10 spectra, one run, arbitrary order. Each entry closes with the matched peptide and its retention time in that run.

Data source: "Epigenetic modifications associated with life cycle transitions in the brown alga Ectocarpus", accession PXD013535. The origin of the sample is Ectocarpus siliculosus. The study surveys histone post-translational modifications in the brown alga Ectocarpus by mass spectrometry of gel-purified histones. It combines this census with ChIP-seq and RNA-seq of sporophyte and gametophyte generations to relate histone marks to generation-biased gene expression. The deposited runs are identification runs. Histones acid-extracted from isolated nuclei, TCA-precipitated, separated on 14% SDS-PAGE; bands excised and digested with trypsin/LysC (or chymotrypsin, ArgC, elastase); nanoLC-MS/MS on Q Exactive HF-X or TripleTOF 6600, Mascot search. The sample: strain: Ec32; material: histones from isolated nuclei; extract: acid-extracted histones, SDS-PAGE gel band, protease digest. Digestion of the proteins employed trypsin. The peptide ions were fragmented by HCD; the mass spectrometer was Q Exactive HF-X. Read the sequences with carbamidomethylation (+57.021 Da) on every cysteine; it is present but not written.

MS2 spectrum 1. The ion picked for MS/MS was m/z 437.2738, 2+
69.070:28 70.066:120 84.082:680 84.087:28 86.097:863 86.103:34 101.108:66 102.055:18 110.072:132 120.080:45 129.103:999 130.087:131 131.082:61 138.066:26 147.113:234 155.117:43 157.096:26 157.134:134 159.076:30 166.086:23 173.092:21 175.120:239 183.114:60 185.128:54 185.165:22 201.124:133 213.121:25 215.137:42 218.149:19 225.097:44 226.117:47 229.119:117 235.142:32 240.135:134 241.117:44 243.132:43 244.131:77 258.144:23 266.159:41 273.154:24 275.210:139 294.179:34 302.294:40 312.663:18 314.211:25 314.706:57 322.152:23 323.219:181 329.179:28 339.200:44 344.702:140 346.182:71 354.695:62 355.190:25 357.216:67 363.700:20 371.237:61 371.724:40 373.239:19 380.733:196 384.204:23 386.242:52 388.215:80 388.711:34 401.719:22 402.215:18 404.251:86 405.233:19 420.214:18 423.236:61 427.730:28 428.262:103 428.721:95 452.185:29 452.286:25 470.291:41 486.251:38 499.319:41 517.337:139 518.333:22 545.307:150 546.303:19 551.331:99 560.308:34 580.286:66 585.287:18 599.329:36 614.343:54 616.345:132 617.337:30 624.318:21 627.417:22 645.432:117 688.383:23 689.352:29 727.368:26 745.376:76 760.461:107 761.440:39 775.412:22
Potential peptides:
#1 IDKIEKK (very high, 99%)
Peaks accounted for: 84.082: imm K-NH3, 86.097: imm L/I, 101.108: imm K, 102.055: imm E, 129.103: y(1)-H2O, 130.087: y(1)-NH3, 147.113: y(1), 201.124: a(2), 229.119: b(2), 275.210: y(2), 314.211: y(5)-H2O^2, 314.706: y(5)-NH3^2, 323.219: y(5)^2, 339.200: b(3)-H2O, 357.216: b(3), 371.724: y(6)-H2O^2, 380.733: y(6)^2, 386.242: y(3)-H2O, 404.251: y(3), 452.286: b(4)-H2O, 499.319: y(4)-H2O, 517.337: y(4), 627.417: y(5)-H2O, 645.432: y(5), 760.461: y(6)
RT (min): 16.0

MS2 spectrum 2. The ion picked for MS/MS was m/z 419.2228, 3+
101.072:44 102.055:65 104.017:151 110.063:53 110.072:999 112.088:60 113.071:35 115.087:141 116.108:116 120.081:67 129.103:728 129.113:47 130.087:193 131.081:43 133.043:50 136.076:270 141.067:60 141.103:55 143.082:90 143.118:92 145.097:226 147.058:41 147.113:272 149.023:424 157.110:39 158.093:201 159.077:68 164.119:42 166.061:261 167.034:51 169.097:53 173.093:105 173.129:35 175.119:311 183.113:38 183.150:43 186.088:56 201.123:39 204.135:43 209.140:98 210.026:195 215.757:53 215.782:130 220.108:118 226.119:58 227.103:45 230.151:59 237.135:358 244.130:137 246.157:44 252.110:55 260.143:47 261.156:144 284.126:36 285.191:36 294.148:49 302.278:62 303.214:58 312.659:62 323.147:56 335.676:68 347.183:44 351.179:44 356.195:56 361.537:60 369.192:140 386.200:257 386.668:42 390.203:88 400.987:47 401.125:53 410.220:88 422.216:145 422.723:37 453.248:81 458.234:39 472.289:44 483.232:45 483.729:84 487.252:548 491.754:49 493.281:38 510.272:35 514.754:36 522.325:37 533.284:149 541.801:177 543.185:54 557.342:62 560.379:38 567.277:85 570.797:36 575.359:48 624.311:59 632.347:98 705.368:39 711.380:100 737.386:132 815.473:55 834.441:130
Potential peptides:
#1 VHNAPLHPEGGK (very high, 99%)
Peaks accounted for: 102.055: imm E, 110.072: imm H, 129.103: y(1)-H2O, 130.087: y(1)-NH3, 131.081: y(3)^2, 147.113: y(1), 204.135: y(2), 209.140: a(2), 237.135: b(2), 244.130: y(5)^2, 261.156: y(3), 284.126: internal-PEG, 312.659: y(6)^2, 323.147: internal-HNA, 351.179: b(3), 386.200: y(11)^3, 390.203: y(4), 422.216: b(4), 453.248: y(9)^2, 487.252: y(5), 510.272: y(10)^2, 624.311: y(6), 632.347: b(6), 834.441: y(8)
RT (min): 19.0

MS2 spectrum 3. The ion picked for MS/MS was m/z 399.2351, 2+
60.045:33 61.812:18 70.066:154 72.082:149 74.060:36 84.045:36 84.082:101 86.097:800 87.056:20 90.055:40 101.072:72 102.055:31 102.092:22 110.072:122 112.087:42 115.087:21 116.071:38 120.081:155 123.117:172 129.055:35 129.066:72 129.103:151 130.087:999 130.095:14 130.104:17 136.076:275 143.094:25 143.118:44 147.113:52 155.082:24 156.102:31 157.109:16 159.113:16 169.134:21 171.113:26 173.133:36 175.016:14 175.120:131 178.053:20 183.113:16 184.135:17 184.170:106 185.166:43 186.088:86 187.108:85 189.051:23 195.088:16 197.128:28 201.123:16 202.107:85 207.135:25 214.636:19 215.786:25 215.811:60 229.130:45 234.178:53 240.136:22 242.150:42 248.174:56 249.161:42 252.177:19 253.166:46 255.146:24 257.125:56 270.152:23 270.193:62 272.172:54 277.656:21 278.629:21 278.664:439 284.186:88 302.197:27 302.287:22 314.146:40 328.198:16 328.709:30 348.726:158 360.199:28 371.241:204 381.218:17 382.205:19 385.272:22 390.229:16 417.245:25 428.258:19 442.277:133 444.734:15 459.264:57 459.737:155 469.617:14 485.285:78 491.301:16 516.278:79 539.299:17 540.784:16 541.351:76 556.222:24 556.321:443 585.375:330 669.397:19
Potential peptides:
#1 GAGAVAVPR (very high, 99%)
Peaks accounted for: 70.066: imm P, 72.082: imm V, 101.072: a(2), 112.087: imm R-NH3, 129.066: b(2), 157.109: y(1)-H2O, 175.120: y(1), 186.088: b(3), 229.130: a(4), 255.146: y(2)-NH3, 257.125: b(4), 272.172: y(2), 371.241: y(3), 390.229: parent-H2O^2, 442.277: y(4), 541.351: y(5)
RT (min): 28.0

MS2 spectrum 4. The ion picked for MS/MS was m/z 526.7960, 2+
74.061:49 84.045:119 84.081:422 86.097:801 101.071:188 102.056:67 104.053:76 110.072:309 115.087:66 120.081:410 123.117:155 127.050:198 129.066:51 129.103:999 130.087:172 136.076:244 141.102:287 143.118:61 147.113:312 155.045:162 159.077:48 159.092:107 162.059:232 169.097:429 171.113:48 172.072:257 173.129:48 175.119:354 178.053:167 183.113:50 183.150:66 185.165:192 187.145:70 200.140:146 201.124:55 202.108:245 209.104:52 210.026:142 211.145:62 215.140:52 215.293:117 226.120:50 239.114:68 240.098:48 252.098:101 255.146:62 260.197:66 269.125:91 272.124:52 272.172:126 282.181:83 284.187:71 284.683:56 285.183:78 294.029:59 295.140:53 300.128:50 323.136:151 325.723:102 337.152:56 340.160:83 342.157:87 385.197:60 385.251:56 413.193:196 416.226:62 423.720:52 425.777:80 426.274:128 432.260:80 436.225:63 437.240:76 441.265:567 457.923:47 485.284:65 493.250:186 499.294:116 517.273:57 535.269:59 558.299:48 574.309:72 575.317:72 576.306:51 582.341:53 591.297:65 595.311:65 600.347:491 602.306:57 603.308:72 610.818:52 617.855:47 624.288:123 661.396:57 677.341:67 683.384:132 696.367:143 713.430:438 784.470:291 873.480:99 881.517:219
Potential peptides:
#1 GNPALTNLPR (very high, 99%)
Peaks accounted for: 74.061: imm T, 86.097: imm L/I, 155.045: b(2)-NH3, 172.072: b(2), 175.119: y(1), 252.098: b(3)-NH3, 255.146: y(2)-NH3, 269.125: b(3), 272.172: y(2), 282.181: internal-PAL, 323.136: b(4)-NH3, 340.160: b(4), 385.251: y(3), 432.260: y(8)-H2O^2, 436.225: b(5)-NH3, 441.265: y(8)^2, 499.294: y(4), 582.341: y(5)-H2O, 600.347: y(5), 713.430: y(6), 784.470: y(7), 881.517: y(8)
RT (min): 43.0

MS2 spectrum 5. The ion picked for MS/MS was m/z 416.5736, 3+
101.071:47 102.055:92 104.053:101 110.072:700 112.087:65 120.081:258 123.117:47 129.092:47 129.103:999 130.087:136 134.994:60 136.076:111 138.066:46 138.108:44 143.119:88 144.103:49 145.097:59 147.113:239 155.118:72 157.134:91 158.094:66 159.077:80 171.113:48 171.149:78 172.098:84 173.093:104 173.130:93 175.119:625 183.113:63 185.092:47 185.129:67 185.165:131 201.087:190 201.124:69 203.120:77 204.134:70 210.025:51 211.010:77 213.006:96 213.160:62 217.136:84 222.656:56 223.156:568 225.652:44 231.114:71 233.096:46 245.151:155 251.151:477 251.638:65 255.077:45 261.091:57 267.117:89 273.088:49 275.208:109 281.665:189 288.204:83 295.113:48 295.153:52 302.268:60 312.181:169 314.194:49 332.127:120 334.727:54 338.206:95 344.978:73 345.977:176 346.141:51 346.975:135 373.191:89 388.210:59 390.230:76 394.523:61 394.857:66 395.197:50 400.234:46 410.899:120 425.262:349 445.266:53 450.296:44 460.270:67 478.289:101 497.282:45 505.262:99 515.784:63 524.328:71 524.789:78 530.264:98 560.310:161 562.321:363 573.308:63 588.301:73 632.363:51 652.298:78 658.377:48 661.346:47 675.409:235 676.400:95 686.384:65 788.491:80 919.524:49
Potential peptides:
#1 KAEMILHLHR (very high, 99%)
Peaks accounted for: 102.055: imm E, 104.053: imm M, 110.072: imm H, 112.087: imm R-NH3, 158.094: y(1)-NH3, 175.119: y(1), 183.113: b(2)-NH3, 281.665: y(4)^2, 295.153: y(2)-NH3, 312.181: y(2), 332.127: internal-AEM, 338.206: y(5)^2, 388.210: internal-HLH, 410.899: parent-NH3^3, 425.262: y(3), 460.270: y(7)^2, 515.784: y(8)-H2O^2, 524.789: y(8)^2, 560.310: y(9)^2, 562.321: y(4), 573.308: b(5), 658.377: y(5)-NH3, 675.409: y(5), 686.384: b(6), 788.491: y(6), 919.524: y(7)
RT (min): 28.0

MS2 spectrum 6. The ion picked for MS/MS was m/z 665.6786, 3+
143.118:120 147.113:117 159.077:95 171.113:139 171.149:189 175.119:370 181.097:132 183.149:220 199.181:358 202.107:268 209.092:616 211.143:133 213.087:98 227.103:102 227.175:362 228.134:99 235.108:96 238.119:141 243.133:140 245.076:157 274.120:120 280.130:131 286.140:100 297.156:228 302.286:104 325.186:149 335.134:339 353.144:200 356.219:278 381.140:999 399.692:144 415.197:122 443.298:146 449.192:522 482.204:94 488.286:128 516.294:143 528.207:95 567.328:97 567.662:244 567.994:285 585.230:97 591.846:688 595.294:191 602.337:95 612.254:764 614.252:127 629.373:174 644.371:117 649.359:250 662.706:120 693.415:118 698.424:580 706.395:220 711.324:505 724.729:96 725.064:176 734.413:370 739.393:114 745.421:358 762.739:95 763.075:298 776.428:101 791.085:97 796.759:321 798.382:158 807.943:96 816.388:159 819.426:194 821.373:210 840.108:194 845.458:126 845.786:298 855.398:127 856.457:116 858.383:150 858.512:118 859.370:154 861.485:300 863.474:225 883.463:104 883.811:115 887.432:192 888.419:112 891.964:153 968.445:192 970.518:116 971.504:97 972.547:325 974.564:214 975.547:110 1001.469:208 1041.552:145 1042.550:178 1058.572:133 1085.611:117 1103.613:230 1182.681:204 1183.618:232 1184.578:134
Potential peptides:
#1 [-17.0265]-QPGDFGLDPLNLTSNPAKK (very high, 99%)
Peaks accounted for: 147.113: y(1), 181.097: a(2), 209.092: b(2), 238.119: a(3), 286.140: internal-GLD, 325.186: internal-PLN, 353.144: a(4), 381.140: b(4), 443.298: y(4), 528.207: b(5), 585.230: b(6), 591.846: y(11)^2, 644.371: y(6), 649.359: y(12)^2, 734.413: y(14)^2, 745.421: y(7), 807.943: y(15)^2, 856.457: y(16)-H2O^2, 858.512: y(8), 972.547: y(9), 1182.681: y(11)
RT (min): 82.8

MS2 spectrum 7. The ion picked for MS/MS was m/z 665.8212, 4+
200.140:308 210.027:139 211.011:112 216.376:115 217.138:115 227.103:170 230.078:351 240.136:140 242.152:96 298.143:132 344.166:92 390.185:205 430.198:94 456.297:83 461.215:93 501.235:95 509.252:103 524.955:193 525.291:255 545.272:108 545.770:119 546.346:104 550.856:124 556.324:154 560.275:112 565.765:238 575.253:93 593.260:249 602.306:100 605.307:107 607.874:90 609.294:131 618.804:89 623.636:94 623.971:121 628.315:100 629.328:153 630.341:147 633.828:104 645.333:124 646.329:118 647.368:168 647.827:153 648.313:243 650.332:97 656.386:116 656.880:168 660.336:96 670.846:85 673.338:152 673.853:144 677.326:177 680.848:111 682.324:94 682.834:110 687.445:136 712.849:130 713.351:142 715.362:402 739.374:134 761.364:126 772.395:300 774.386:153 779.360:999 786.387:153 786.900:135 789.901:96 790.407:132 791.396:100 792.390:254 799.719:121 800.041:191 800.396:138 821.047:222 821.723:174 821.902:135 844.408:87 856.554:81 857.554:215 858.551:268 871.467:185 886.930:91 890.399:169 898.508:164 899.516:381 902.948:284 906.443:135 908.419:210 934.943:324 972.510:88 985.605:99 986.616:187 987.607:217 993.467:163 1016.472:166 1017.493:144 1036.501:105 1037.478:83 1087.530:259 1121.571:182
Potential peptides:
#1 AKGDEKYPEAFAGLM[+15.9949]KEPGM[+15.9949]TTEK (very high, 99%)
Peaks accounted for: 200.140: b(2), 240.136: b(3)-NH3, 242.152: internal-AGL, 298.143: internal-PEA, 390.185: y(7)^2, 430.198: internal-KGDE, 501.235: b(5), 545.272: b(10)^2, 545.770: b(10)^2 13C, 618.804: b(11)^2, 623.636: y(17)^3, 623.971: y(17)^3 13C, 629.328: b(6), 660.336: b(18)^3, 677.326: y(12)^2, 680.848: y(13)-CH4SO^2, 682.324: y(6), 682.834: b(13)^2, 712.849: y(13)^2, 713.351: y(13)^2 13C, 715.362: y(7)-CH4SO, 739.374: b(14)^2, 761.364: y(7)-H2O, 774.386: b(7)-H2O, 779.360: y(7), 786.387: y(14)^2, 789.901: y(15)-CH4SO^2, 790.407: y(15)-CH4SO^2 13C, 792.390: b(7), 821.047: y(22)^3, 821.902: y(15)^2, 844.408: y(8)-CH4SO, 890.399: y(8)-H2O, 902.948: y(17)-CH4SO^2, 908.419: y(8), 934.943: y(17)^2, 972.510: y(9)-CH4SO, 1016.472: y(18)^2, 1036.501: y(9)
RT (min): 40.2

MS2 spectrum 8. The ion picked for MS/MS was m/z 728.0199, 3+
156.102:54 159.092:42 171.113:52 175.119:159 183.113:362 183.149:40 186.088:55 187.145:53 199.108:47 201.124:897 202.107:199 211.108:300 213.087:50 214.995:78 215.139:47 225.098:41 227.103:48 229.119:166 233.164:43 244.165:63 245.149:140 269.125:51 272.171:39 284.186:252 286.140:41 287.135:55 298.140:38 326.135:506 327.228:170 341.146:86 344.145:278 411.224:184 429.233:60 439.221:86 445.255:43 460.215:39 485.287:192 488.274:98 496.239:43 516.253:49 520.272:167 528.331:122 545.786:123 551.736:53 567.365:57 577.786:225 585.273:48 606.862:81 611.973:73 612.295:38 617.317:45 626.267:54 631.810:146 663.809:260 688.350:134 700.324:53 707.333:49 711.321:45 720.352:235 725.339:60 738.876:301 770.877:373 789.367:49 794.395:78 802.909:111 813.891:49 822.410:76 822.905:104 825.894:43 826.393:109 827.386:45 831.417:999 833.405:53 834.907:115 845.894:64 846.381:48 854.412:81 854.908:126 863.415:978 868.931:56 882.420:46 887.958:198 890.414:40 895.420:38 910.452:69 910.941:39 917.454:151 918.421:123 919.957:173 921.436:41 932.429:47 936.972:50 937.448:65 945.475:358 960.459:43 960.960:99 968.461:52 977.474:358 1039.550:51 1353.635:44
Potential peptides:
#1 EVDIGQTLGDDEYIGM[+15.9949]VRR (very high, 99%)
Peaks accounted for: 171.113: internal-IG, 175.119: y(1), 186.088: internal-GQ, 187.145: internal-TL-CO, 201.124: a(2), 211.108: b(2)-H2O, 215.139: internal-TL, 229.119: b(2), 269.125: internal-GQT-H2O, 286.140: internal-DIG, 287.135: internal-GQT, 326.135: b(3)-H2O, 344.145: b(3), 439.221: b(4)-H2O, 488.274: y(8)-CH4SO^2, 496.239: b(5)-H2O, 520.272: y(8)^2, 545.786: y(9)-CH4SO^2, 577.786: y(9)^2, 617.317: y(5)-NH3, 631.810: y(11)-CH4SO^2, 663.809: y(11)^2, 688.350: y(12)-CH4SO^2, 720.352: y(12)^2, 738.876: y(13)-CH4SO^2, 770.877: y(13)^2, 802.909: y(14)-CH4SO^2, 825.894: y(14)-H2O^2, 826.393: y(14)-NH3^2, 831.417: y(15)-CH4SO^2, 834.907: y(14)^2, 854.412: y(15)-H2O^2, 854.908: y(15)-NH3^2, 863.415: y(15)^2, 887.958: y(16)-CH4SO^2, 919.957: y(16)^2, 945.475: y(17)-CH4SO^2, 968.461: y(17)-H2O^2, 977.474: y(17)^2
RT (min): 62.6

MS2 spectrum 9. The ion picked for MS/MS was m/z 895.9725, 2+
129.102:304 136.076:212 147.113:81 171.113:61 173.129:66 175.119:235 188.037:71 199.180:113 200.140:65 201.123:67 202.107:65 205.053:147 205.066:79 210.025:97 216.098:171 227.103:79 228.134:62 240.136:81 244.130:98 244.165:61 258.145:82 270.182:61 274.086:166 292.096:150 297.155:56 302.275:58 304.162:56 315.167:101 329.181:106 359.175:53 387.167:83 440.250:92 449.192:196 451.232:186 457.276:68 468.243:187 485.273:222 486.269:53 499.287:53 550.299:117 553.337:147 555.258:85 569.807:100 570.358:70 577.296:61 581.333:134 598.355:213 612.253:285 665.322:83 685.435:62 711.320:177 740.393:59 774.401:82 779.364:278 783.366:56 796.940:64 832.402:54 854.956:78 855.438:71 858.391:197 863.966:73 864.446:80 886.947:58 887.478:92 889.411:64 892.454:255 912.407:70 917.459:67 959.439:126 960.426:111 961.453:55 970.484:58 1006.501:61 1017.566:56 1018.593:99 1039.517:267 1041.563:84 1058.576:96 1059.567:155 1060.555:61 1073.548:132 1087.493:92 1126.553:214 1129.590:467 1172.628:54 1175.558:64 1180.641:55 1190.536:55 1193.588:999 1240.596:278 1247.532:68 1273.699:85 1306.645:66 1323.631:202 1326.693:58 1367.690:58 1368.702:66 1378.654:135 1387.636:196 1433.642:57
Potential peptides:
#1 IGVTNIPAIEEVNM[+15.9949]FK (very high, 99%)
Peaks accounted for: 129.102: y(1)-H2O, 147.113: y(1), 171.113: b(2), 270.182: b(3), 457.276: a(5), 468.243: b(5)-NH3, 485.273: b(5), 555.258: y(4), 570.358: a(6), 581.333: b(6)-NH3, 598.355: b(6), 783.366: y(6), 863.966: parent-CH4SO^2, 912.407: y(7), 1129.590: y(10)-CH4SO, 1175.558: y(10)-H2O, 1193.588: y(10), 1306.645: y(11)
Likely co-fragmented peptide: GM[+15.9949]SIM[+15.9949]NSFINDVFER, 2+, precursor 896.41. Ions: 175.119: y(1), 205.066: b(2), 292.096: b(3), 304.162: y(2), 451.232: y(3), 550.299: y(4), 665.322: y(5), 779.364: y(6), 892.454: y(7), 1039.517: y(8), 1126.553: y(9), 1240.596: y(10), 1387.636: y(11)
RT (min): 77.3

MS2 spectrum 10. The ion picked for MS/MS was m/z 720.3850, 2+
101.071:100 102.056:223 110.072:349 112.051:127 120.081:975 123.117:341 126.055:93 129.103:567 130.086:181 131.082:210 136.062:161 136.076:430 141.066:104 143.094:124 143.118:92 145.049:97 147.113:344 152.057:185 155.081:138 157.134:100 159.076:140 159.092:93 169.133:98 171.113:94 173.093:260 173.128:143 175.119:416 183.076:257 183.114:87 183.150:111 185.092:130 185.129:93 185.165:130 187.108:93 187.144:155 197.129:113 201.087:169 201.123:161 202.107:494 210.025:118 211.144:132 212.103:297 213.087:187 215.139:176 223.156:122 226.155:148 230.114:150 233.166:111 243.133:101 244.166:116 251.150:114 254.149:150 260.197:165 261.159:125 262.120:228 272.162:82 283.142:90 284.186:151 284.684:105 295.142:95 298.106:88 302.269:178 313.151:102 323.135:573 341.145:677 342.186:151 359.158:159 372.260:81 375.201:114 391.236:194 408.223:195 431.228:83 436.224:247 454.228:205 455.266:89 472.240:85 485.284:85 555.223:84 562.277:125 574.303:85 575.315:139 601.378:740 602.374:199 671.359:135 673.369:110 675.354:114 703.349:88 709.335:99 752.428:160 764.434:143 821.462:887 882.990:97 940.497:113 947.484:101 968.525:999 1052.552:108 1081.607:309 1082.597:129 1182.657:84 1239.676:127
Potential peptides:
#1 EAGTLFGYPLMLK (very high, 99%)
Peaks accounted for: 102.056: a(1), 120.081: imm F, 129.103: y(1)-H2O, 130.086: y(1)-NH3, 136.076: imm Y, 147.113: y(1), 173.093: a(2), 183.076: b(2)-H2O, 201.087: b(2), 230.114: a(3), 254.149: internal-GTL-H2O, 260.197: y(2), 272.162: internal-GTL, 341.145: b(4)-H2O, 342.186: internal-PLM, 359.158: b(4), 391.236: y(3), 431.228: internal-GYPL, 454.228: b(5)-H2O, 455.266: internal-PLML, 472.240: b(5), 601.378: y(5), 764.434: y(6), 821.462: y(7), 968.525: y(8), 1081.607: y(9), 1182.657: y(10), 1239.676: y(11)
RT (min): 86.2